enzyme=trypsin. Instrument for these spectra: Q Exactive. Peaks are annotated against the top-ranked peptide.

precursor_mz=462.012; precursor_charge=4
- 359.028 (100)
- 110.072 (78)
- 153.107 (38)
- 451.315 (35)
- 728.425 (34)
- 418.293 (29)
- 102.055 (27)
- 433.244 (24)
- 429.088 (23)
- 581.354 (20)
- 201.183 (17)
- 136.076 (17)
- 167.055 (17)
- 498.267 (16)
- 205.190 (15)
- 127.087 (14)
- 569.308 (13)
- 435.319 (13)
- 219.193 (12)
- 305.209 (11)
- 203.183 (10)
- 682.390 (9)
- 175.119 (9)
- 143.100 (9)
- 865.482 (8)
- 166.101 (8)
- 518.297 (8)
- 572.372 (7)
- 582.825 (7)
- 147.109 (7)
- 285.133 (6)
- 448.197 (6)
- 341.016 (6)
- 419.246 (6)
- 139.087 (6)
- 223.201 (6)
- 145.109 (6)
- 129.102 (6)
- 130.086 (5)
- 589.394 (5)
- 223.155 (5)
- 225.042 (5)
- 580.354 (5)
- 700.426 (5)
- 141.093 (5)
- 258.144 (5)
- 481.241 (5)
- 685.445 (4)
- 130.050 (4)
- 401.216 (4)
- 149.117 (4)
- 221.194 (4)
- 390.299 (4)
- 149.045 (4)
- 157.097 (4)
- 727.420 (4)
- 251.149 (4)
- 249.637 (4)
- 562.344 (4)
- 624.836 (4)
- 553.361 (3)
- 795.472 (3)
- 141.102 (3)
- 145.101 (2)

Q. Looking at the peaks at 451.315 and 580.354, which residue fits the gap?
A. The residue mass of glutamate (E) is 129.043, which matches the gap of 129.039.

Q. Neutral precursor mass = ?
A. The neutral mass is 1844.019 Da, from (m/z − 1.00728) × 4.

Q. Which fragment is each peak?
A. y1 451.315 | y2 580.354 | b1 418.293 | b2 581.354 | b3 728.425 | b4 865.482 | b4²⁺ 433.244 | b6²⁺ 518.297 | b7²⁺ 582.825 | y2-H2O 562.344 | a1 390.299 | a2 553.361 | a3 700.426 | internal-YFH 448.197 | imm(E) 102.055 | imm(H) 110.072 | imm(Y) 136.076 | tag ion 305.209

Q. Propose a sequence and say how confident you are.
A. (itraq8)-LYFHIGETEK(itraq8) [very high, 99%]

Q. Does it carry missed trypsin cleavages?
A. Zero.

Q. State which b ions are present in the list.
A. b1, b2, b3, b4, b6 and b7.

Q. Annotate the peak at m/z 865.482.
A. The identity of the m/z 865.482 peak is b4: the first 4 residues (LYFH), charge 1+.

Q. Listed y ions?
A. y1 and y2.